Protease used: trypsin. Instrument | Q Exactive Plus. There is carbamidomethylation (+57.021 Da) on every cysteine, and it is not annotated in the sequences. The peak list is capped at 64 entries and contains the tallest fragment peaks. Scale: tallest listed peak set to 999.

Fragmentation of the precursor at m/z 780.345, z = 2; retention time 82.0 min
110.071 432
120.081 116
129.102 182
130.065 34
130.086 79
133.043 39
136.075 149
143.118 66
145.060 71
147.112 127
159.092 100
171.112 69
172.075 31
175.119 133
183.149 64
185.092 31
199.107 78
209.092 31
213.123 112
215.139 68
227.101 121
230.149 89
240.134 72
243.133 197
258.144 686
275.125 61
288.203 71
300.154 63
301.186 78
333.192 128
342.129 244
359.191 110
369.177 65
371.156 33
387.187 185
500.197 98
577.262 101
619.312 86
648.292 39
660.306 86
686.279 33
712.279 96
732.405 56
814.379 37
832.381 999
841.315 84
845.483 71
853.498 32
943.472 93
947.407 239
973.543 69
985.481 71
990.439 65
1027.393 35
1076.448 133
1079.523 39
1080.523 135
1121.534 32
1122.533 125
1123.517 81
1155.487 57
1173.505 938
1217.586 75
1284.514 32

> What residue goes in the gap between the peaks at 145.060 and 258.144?
Measured gap 113.084 versus residue mass 113.084: a match to leucine or isoleucine (L/I).

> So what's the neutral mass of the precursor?
Evaluating 2 × (m/z − 1.00728) gives 1558.675 Da.

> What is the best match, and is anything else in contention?
SGLEPEDPSADEWK
ID confidence: 0.99

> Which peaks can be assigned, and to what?
129.10 y1-H2O, 130.09 y1-NH3, 143.12 internal-GL-CO, 145.06 b2, 147.11 y1, 159.09 Imm-W, 171.11 internal-GL, 185.09 internal-PS, 199.11 internal-EP-CO, 209.09 internal-EP-H2O, 215.14 internal-LE-CO, 227.10 internal-EP, 230.15 a3, 240.13 b3-H2O, 243.13 internal-LE, 258.14 b3, 300.15 internal-GLE, 333.19 y2, 342.13 internal-PED, 359.19 a4, 369.18 b4-H2O, 371.16 internal-DPSA, 387.19 b4, 500.20 internal-PSADE, 577.26 y4, 648.29 y5, 686.28 internal-PSADEW, 814.38 y7-H2O, 832.38 y7, 947.41 y8, 1076.45 y9, 1155.49 y10-H2O, 1173.51 y10